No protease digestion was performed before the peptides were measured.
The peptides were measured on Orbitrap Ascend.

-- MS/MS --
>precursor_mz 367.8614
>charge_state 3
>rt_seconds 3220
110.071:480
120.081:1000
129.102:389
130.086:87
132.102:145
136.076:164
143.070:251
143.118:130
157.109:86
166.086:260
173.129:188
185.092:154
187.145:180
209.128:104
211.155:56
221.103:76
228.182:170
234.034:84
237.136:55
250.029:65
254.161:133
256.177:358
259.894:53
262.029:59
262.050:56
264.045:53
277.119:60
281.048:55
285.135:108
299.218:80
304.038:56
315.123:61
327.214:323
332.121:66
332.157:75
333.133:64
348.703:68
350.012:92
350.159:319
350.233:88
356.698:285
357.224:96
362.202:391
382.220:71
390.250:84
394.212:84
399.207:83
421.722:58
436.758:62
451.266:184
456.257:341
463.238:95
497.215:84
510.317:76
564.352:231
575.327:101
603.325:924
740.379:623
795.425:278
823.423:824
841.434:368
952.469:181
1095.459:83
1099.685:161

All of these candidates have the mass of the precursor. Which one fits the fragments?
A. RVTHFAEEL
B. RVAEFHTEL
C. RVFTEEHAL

Answer: B (RVAEFHTEL).

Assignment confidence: 99%
Peak assignments: {"110.071": "immonium H", "120.081": "b2-NH3^2", "132.102": "y1", "228.182": "a2", "256.177": "b2", "277.119": "EF internal", "285.135": "FH internal", "299.218": "a3", "327.214": "b3", "456.257": "b4", "575.327": "a5", "603.325": "b5", "740.379": "b6", "823.423": "b7-H2O", "841.434": "b7", "952.469": "b8-H2O"}